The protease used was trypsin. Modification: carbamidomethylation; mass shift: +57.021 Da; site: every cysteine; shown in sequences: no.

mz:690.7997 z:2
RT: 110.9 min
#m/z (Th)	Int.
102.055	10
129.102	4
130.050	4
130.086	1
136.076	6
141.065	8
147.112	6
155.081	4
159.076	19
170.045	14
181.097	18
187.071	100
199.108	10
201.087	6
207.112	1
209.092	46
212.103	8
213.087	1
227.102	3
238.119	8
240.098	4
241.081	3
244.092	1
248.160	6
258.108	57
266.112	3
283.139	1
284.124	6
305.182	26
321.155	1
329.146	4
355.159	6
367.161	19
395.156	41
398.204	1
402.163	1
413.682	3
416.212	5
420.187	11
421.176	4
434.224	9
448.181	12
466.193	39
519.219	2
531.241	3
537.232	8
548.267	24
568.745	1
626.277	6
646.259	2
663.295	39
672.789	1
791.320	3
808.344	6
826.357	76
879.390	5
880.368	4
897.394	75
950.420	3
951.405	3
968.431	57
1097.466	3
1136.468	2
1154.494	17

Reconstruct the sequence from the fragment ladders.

A precursor at m/z 690.7997 with charge 2+ means a neutral mass of 1379.585 Da.

Starting from water plus a proton (19.018), the y series reads from the C-terminus:
y1 147.112: +128.094 = K
y2 248.160: +101.048 = T
y3 305.182: +57.022 = G
y4 434.224: +129.042 = E
y5 548.267: +114.043 = N
y6 663.295: +115.028 = D
y7 826.357: +163.062 = Y
y8 897.394: +71.037 = A
y9 968.431: +71.037 = A
y10 1097.466: +129.035 = E
y11 1154.494: +57.028 = G
From the end of the y ladder to the whole peptide (MH+): 226.10 = maybe E + P; order not shown

The b-ion series, read from the N-terminus, with a start of 1.007 (one proton):
b2 227.102: +226.095 = maybe E + P; order not shown
b3 284.124: +57.022 = G

Partial sequence: <gap 226.095>GEAAYDNEGTK.

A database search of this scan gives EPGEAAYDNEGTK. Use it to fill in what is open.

- EP: calculated 226.095, observed 226.095
Its calculated mass is 1379.584 Da, and the precursor gives 1379.585.

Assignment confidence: very strong, 99%
Fragment ions: a1 at 102.055 | y1-H2O at 129.102 | y1-NH3 at 130.086 | Imm-Y at 136.076 | internal GT-H2O at 141.065 | y1 at 147.112 | internal PG at 155.081 | internal GT at 159.076 | internal GE at 187.071 | a2 at 199.108 | internal EA at 201.087 | b2-H2O at 209.092 | b2 at 227.102 | internal GEA-H2O at 240.098 | internal NE at 244.092 | y2 at 248.160 | internal GEA at 258.108 | b3-H2O at 266.112 | b3 at 284.124 | y3 at 305.182 | internal GEAA at 329.146 | internal PGEA at 355.159 | b4-H2O at 395.156 | internal NEGT at 402.163 | y7²⁺ at 413.682 | y4-H2O at 416.212 | y4 at 434.224 | b5-H2O at 466.193 | y5-NH3 at 531.241 | b6-H2O at 537.232 | y5 at 548.267 | y11-H2O²⁺ at 568.745 | y12²⁺ at 626.277 | y6 at 663.295 | y7-H2O at 808.344 | y7 at 826.357 | y8-H2O at 879.390 | y8-NH3 at 880.368 | y8 at 897.394 | y9-H2O at 950.420 | y9-NH3 at 951.405 | y9 at 968.431 | y10 at 1097.466 | y11 at 1154.494